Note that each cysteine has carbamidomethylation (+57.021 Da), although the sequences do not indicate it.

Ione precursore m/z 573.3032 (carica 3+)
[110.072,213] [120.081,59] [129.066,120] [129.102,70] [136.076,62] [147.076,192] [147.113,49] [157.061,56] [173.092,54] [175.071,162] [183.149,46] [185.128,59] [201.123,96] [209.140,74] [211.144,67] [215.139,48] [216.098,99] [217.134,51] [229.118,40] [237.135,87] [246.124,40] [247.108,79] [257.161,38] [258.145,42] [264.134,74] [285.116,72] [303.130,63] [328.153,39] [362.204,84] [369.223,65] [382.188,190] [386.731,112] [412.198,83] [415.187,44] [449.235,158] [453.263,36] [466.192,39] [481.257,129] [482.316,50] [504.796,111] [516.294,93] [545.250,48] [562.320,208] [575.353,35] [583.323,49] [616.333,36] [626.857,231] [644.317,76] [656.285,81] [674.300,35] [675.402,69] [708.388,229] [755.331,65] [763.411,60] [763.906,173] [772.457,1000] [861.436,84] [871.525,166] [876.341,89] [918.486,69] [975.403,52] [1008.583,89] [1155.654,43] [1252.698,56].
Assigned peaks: y1+ +K 147.11, y3+ +SQ 362.20, y4+ +S 449.24, y5+ +L 562.32, y6+ +L 675.40, y7+ +P 772.46, y7++ 386.73, y8+ +V 871.53, y9+ +H 1008.58, y9++ 504.80, y10+ +F 1155.65, y11+ +P 1252.70, y11++ 626.86, y12++ +Y 708.39, b2+ +SS 175.07, b3+ +Q 303.13, b4+ +Y 466.19, y1-H2O+ 129.10, y2-H2O+ 257.16, y2-NH3+ 258.15, y3-NH3++ 173.09, y13-H2O++ 763.41, y13-NH3++ 763.91, b2-H2O+ 157.06, b3-H2O+ 285.12, b7-H2O++ 415.19, a2+ 147.08, int(PL-CO) 183.15, int(LS) 201.12, int(HV-CO) 209.14, int(PL) 211.14, int(SQ) 216.10, int(HV) 237.14, int(PFH) 382.19, int(PFHV) 481.26, int(YPFH) 545.25, H immonium 110.07, F immonium 120.08, Y immonium 136.08
Candidate peptides:
- SSQYPFHVPLLSSQK (0.99)
Elemental formula: C79H120N20O23
Calculated mass: 1716.8835 Da
Error: +2.5 ppm
Cleavages seen: 12 of 14

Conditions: Sampled organism(s): Homo sapiens. Fragmented by HCD.